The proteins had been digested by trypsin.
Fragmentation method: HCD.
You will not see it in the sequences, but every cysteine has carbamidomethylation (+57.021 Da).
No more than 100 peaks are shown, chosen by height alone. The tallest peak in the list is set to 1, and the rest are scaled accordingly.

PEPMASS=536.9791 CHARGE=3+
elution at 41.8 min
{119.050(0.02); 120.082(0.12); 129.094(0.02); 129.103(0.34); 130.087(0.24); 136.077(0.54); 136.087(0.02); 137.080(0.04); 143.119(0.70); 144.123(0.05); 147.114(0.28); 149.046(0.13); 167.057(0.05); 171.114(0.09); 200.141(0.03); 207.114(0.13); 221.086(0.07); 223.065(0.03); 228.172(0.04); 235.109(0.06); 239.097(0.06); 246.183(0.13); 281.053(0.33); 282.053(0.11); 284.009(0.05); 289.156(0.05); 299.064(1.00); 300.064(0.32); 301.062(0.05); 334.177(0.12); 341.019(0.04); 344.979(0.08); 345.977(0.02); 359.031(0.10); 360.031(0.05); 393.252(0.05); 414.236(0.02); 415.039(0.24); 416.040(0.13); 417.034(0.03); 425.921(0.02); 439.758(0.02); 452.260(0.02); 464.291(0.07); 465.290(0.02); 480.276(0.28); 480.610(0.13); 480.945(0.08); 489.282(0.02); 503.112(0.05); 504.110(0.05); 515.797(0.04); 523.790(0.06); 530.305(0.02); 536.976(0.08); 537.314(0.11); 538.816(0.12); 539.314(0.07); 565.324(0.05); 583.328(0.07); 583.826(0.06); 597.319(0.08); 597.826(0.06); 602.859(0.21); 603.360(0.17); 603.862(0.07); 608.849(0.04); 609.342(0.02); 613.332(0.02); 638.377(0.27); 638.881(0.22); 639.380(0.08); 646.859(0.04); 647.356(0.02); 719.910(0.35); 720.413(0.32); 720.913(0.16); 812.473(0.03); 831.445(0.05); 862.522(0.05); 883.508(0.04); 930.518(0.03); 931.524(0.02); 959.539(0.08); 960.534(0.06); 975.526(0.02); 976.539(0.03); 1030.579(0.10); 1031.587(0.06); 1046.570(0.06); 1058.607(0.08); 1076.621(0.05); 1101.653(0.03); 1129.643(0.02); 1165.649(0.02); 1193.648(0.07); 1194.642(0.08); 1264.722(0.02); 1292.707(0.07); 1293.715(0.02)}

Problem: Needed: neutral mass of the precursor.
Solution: 1607.915 Da. Working: subtract the proton mass 1.00728 from the m/z, then multiply by 3.

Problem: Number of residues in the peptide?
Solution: A total of 14 residues.

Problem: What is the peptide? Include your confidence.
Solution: GIYAKVDRLEAFVK
Conf.: firm

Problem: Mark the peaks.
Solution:
147.114  y1 +K
246.183  y2 +V
393.252  y3 +F
464.291  y4 +A
862.522  y7 +RLE
489.282  y8^2+ +D
1076.621  y9 +V
538.816  y9^2+
602.859  y10^2+ +K
638.377  y11^2+ +A
425.921  y11^3+
719.910  y12^2+ +Y
171.114  b2 +GI
334.177  b3 +Y
452.260  b8^2+
608.849  b11^2+ +LEA
129.103  y1-18
130.087  y1-17
228.172  y2-18
959.539  y8-18
480.276  y8-18^2+
1058.607  y9-18
530.305  y9-17^2+
143.119  a2
536.976  precursor^3+
200.141  internal AK
207.114  internal YA-28
235.109  internal YA
414.236  internal AKVD
120.082  F immonium
136.077  Y immonium
137.080  Y immonium 13C
144.123  a2 13C
465.290  y4 13C
537.314  precursor^3+ 13C
539.314  y9^2+ 13C
603.360  y10^2+ 13C
603.862  y10^2+ 13C2
638.881  y11^2+ 13C
639.380  y11^2+ 13C2
720.413  y12^2+ 13C
720.913  y12^2+ 13C2
960.534  y8-18 13C